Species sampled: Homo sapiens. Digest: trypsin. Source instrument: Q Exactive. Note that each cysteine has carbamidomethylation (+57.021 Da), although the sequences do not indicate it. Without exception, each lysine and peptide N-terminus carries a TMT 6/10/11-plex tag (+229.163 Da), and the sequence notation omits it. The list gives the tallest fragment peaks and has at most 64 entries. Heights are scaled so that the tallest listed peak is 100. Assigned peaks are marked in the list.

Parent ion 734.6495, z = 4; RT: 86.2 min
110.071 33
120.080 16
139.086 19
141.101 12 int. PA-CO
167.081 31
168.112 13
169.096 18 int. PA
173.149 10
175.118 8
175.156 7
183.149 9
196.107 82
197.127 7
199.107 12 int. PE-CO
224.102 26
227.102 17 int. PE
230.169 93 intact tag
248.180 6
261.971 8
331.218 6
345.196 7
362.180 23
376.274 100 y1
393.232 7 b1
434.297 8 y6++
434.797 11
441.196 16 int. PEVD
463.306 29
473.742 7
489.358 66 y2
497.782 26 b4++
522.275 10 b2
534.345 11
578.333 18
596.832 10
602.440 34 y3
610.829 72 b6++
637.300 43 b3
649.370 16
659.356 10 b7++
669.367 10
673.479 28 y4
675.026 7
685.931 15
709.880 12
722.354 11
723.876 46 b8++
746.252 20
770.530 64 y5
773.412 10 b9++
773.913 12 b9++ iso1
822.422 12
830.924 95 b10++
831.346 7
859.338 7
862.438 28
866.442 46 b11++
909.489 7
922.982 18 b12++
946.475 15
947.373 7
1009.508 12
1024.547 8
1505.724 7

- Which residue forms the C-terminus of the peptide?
  It is lysine (K).

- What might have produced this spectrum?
  1. YEDKPEPEVDALGS(+79.97)PPALLK, probability 0.99

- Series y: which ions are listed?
  y1, y2, y3, y4, y5 and y6.